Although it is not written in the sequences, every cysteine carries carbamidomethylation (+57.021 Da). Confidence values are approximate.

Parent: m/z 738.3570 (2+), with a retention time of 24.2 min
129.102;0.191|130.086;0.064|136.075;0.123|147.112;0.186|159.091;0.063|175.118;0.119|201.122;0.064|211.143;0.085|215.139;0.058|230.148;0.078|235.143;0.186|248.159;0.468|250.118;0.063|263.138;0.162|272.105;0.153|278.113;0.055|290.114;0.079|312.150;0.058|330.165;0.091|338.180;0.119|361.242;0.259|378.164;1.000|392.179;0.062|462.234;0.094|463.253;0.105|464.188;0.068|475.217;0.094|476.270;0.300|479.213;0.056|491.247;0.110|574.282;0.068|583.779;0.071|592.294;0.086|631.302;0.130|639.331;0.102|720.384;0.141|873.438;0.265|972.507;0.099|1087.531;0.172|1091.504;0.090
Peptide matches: {"ASMVDVGGKPETER": "90%"}
Mods: none; Formula: C60H102N18O23S; Monoisotopic mass: 1474.7086 Da; Intensity explained: 17%; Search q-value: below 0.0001; Protein's organism: Mus musculus; Neutral mass: 1474.699 Da
Annotated peaks:
175.118 → y1
272.105 → b3-18
290.114 → b3
631.302 → y5
873.438 → y8
972.507 → y9
1087.531 → y10

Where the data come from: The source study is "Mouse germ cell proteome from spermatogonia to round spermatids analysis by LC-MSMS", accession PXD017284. Sample species: Mus musculus. Experimental condition: material: male germ cells; fraction: fraction 1. Digestion enzyme: trypsin. Mass spectrometer: Q Exactive HF. Fragmentation method: HCD.